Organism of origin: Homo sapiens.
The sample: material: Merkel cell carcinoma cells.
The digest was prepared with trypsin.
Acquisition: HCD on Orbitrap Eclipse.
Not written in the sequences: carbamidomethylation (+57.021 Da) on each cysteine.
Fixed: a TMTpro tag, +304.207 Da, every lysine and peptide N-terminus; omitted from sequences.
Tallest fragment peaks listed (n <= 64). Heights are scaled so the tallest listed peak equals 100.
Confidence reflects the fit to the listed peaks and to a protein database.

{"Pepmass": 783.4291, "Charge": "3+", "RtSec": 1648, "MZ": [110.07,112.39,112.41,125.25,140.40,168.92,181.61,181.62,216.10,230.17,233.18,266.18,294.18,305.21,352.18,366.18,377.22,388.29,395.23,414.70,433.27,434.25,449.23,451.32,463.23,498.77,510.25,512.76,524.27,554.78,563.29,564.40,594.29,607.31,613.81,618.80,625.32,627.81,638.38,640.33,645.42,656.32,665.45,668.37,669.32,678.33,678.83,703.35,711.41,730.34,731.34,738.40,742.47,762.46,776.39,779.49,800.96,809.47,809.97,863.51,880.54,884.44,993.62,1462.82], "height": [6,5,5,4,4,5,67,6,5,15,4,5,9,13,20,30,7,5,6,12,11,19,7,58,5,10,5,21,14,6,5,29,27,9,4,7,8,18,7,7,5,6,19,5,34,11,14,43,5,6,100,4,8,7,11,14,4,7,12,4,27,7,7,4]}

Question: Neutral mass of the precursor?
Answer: Mass (neutral) 2347.265 Da, computed as (m/z − 1.00728) × 3.

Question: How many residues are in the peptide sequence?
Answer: Peptide length = 15 residues.

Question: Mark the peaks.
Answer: 451.32 = y1 +K, 564.40 = y2 +L, 665.45 = y3 +T, 779.49 = y4 +N, 880.54 = y5 +T, 993.62 = y6 +L, 809.47 = y12^2, 434.25 = b1 +E, 594.29 = b2 +C, 731.34 = b3 +H, 366.18 = b3^2, 414.70 = b4^2 +P, 463.23 = b5^2 +P, 512.76 = b6^2 +V, 563.29 = b7^2 +T, 627.81 = b8^2 +E, 678.33 = b9^2 +T, 762.46 = y4-NH3, 863.51 = y5-NH3, 800.96 = y12-NH3^2, 618.80 = b8-H2O^2, 669.32 = b9-H2O^2, 776.39 = b11-H2O^2, 703.35 = a3, 216.10 = int. TN, 294.18 = int. PPV, 395.23 = int. PPVT, 524.27 = int. PPVTE, 625.32 = int. PPVTET, 110.07 = imm. H, 305.21 = tag ion, 678.83 = b9^2+i, 809.97 = y12^2+i

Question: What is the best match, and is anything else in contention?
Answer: ECHPPVTETLTNTLK (high)